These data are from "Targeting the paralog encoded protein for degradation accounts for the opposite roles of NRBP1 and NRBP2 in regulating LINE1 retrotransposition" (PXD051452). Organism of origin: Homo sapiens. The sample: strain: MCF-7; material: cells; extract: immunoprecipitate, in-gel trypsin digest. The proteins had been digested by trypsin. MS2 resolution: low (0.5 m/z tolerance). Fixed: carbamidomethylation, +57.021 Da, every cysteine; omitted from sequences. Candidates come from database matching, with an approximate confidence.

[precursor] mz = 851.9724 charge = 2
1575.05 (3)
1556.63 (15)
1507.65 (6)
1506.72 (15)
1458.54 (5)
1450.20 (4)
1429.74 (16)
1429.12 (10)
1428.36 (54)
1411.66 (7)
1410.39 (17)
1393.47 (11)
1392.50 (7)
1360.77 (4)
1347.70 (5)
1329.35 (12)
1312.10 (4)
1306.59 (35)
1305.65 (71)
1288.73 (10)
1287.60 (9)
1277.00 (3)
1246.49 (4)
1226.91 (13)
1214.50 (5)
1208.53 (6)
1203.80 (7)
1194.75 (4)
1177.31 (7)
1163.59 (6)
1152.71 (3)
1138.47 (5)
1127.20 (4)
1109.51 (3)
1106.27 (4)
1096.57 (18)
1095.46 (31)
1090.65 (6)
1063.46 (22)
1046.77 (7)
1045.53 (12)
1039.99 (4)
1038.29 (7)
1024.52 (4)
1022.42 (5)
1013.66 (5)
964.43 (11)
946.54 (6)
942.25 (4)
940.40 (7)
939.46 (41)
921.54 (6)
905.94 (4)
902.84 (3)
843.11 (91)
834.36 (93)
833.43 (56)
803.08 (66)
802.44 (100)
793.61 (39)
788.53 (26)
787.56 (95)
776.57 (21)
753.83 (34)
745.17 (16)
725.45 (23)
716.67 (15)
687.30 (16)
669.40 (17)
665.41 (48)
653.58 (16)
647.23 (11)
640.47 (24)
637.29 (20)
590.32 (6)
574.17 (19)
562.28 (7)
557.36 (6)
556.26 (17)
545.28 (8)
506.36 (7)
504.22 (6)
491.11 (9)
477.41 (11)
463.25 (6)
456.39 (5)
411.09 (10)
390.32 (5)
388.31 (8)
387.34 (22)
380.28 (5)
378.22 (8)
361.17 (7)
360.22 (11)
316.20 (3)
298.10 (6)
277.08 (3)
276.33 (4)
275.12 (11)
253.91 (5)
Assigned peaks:
- 275.12: y_2
- 390.32: y_3
- 640.47: y_5
- 939.46: y_8
- 1095.46: y_10
- 1305.65: y_12
- 653.58: y_12^2
- 725.45: y_14^2
- 1506.72: y_15
- 753.83: y_15^2
- 802.44: y_16^2
- 253.91: b_3
- 665.41: b_8
- 964.43: b_11
- 1063.46: b_12
- 1556.63: b_16
- 921.54: y_8-H2O
- 1287.60: y_12-H2O
- 1288.73: y_12-NH3
- 380.28: b_5-H2O
- 590.32: b_7-H2O
- 647.23: b_8-H2O
- 833.43: b_10-H2O
- 946.54: b_11-H2O
- 1045.53: b_12-H2O
- 637.29: a_8
- 477.41: y_4 or b_6-H2O
- 843.11: parent-H2O^2
- 940.40: y_8 13C
- 1096.57: y_10 13C
- 1306.59: y_12 13C
- 1507.65: y_15 13C
Sequence: VPGGSPLGVSLVYSDKK (99%)
PTMs: none | Monoisotopic mass: 1701.9301 Da | Precursor mass error: +0.1 ppm | From protein: Protein capicua homolog (CIC, Q96RK0) | Location: 1626-1642 | Observed mass: 1701.930 Da | Order taken from the database: G4-S5, P6-L7, S10-L11, Y13-S14